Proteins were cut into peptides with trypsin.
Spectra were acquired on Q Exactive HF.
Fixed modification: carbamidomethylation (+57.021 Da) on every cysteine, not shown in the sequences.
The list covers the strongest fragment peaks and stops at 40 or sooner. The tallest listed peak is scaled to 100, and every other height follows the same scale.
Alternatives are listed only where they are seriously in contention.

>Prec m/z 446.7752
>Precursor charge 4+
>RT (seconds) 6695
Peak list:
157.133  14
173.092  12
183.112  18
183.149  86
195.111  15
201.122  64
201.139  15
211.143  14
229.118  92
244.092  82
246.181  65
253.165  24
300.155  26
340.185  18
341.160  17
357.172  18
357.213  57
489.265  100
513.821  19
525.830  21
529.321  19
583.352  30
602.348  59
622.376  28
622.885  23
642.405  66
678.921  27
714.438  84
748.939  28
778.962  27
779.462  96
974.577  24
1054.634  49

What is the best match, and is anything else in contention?
* KVEAIIRPFKLDQVK (prob. 99%)

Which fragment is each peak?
{"int VE-CO": 201.12, "b2-NH3": 211.14, "int VE": 229.12, "int DQ": 244.09, "y2": 246.18, "int VEA": 300.16, "b3-NH3": 340.19, "b3": 357.21, "y4": 489.27, "int RPFK": 529.32, "b10-NH3++": 583.35, "y5": 602.35, "y10++": 622.38, "y11++": 678.92, "y12++": 714.44, "y13++": 778.96, "y8": 974.58, "b9": 1054.63}

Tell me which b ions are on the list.
b3 and b9.

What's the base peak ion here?
You are looking at y4 at m/z 489.265, which corresponds to the last 4 residues (DQVK), charge 1+.

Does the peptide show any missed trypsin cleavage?
2 found, after K1 and K10.